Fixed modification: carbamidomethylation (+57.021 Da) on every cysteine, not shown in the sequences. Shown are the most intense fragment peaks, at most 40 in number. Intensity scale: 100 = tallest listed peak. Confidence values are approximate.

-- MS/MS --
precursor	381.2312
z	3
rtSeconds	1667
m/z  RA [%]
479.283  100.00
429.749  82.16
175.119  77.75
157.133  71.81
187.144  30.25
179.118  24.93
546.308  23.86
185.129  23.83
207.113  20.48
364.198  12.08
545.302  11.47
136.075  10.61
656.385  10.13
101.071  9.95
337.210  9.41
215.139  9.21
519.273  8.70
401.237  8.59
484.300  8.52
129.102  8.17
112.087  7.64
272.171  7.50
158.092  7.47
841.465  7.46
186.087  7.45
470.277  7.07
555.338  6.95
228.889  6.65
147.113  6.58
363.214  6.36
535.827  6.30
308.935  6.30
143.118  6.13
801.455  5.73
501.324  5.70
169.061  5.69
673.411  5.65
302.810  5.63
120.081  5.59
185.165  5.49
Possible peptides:
1. ALVGQTAGIRR 99%
Mods: none
Share of listed intensity explained: 67%
Precursor neutral mass: 1140.672 Da
Order not shown by the fragments: T6-A7, G8-R10
Assignments: y1 at 175.119; y4 at 501.324; y6 at 673.411; y6^2 at 337.210; y7^2 at 401.237; y8^2 at 429.749; y9^2 at 479.283; y10^2 at 535.827; b2 at 185.129; y1-NH3 at 158.092; y4-NH3 at 484.300; y5-NH3 at 555.338; y6-NH3 at 656.385; y8-NH3 at 841.465; y9-H2O^2 at 470.277; a2 at 157.133; internal GQ at 186.087; immonium Q at 101.071; immonium R-NH3 at 112.087

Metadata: Enzyme used for proteolysis: trypsin.